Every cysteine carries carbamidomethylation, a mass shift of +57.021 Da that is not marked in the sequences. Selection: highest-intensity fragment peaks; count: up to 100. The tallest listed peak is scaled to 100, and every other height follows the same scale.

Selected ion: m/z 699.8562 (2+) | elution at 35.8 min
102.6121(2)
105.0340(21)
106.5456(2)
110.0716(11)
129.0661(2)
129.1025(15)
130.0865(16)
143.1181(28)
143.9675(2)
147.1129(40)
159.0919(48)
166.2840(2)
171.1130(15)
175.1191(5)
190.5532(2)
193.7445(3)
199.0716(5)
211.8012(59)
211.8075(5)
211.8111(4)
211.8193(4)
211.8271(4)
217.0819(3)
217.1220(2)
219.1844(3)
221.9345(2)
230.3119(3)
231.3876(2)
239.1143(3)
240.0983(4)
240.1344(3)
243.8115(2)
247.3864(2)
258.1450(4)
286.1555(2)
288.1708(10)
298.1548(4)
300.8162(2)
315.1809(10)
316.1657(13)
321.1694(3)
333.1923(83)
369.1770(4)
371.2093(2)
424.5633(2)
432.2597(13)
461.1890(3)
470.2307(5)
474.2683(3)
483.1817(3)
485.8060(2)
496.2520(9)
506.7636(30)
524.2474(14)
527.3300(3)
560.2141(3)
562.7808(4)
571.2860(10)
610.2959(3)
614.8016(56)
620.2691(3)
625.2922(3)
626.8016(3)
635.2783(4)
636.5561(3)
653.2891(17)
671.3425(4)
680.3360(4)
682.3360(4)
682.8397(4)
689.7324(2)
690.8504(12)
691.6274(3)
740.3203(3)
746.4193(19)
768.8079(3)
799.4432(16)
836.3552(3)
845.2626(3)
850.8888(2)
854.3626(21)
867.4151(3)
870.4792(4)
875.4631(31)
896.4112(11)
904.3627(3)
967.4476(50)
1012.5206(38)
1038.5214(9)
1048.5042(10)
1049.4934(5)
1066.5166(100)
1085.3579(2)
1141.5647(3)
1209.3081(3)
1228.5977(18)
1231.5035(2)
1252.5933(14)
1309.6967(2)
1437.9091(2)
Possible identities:
1. GISEHESNLVWK (99%)
PTMs: none | Theoretical neutral mass: 1397.6939 Da | Precursor mass error: +2.8 ppm | Share of listed intensity explained: 75% | From protein: Zinc finger protein 397 (ZNF397, Q8NF99) | Position in protein: 214-225 | Species: Homo sapiens | Observed mass: 1397.698 Da | Order taken from the database: none
Peak identities:
147.1129 y1
333.1923 y2
432.2597 y3
746.4193 y6
875.4631 y7
1012.5206 y8
506.7636 y8²⁺
1141.5647 y9
571.2860 y9²⁺
1228.5977 y10
614.8016 y10²⁺
671.3425 y11²⁺
171.1130 b2
258.1450 b3
524.2474 b5
653.2891 b6
740.3203 b7
854.3626 b8
967.4476 b9
1066.5166 b10
1252.5933 b11
626.8016 b11²⁺
129.1025 y1-H2O
130.0865 y1-NH3
315.1809 y2-H2O
316.1657 y2-NH3
527.3300 y4-H2O
240.1344 b3-H2O
369.1770 b4-H2O
635.2783 b6-H2O
836.3552 b8-H2O
1048.5042 b10-H2O
1049.4934 b10-NH3
143.1181 a2
496.2520 a5
625.2922 a6
1038.5214 a10
690.8504 prec-H2O²⁺
199.0716 internal SE-H2O
217.0819 internal SE
286.1555 internal VW
483.1817 internal SEHE
110.0716 immonium H
159.0919 immonium W

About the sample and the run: Organism of origin: Homo sapiens. Sample details: strain: U2OS; material: cells; extract: SUMO-modified peptides enriched; method: Q Exactive HF, fractionated; fraction: fraction 2. Proteolysis: trypsin. Fragmentation method: HCD.